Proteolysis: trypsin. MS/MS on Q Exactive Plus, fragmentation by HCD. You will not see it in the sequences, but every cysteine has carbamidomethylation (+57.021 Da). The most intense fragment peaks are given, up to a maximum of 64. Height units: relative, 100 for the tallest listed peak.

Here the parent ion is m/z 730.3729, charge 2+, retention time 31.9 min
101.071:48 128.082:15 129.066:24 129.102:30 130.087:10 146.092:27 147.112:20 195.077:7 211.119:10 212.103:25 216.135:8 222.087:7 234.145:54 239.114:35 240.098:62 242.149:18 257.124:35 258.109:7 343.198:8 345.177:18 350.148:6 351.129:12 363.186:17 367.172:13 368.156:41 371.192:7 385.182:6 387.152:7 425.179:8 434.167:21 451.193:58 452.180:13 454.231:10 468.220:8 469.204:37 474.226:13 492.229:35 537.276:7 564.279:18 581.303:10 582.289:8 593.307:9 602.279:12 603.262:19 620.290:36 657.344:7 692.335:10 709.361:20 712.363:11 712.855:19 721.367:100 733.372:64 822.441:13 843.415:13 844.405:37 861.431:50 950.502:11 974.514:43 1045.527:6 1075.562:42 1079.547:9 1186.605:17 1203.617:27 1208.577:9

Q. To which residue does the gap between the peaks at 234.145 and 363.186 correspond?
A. gap=129.041; residue=glutamate (E); residue mass=129.043

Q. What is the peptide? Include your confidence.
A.
  QQQTLQLQEESK [firm]

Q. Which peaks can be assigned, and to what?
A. 147.112 (y1) | 234.145 (y2) | 363.186 (y3) | 492.229 (y4) | 620.290 (y5) | 733.372 (y6) | 861.431 (y7) | 974.514 (y8) | 1075.562 (y9) | 1203.617 (y10) | 257.124 (b2) | 385.182 (b3) | 129.102 (y1-H2O) | 130.087 (y1-NH3) | 216.135 (y2-H2O) | 345.177 (y3-H2O) | 602.279 (y5-H2O) | 603.262 (y5-NH3) | 843.415 (y7-H2O) | 844.405 (y7-NH3) | 593.307 (y10-H2O^2) | 657.344 (y11-H2O^2) | 239.114 (b2-H2O) | 240.098 (b2-NH3) | 367.172 (b3-H2O) | 368.156 (b3-NH3) | 468.220 (b4-H2O) | 469.204 (b4-NH3) | 581.303 (b5-H2O) | 582.289 (b5-NH3) | 709.361 (b6-H2O) | 822.441 (b7-H2O) | 950.502 (b8-H2O) | 1079.547 (b9-H2O) | 101.071 (a1) | 721.367 (parent-H2O^2) | 242.149 (LQ internal) | 258.109 (QE internal) | 343.198 (QTL internal) | 371.192 (LQE internal) | 387.152 (QEE internal)

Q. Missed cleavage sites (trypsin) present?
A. No missed cleavages.

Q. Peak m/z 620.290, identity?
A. m/z 620.290 = y5; the last 5 residues (QEESK), charge 1+.

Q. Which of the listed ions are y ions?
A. y1, y2, y3, y4, y5, y6, y7, y8, y9 and y10.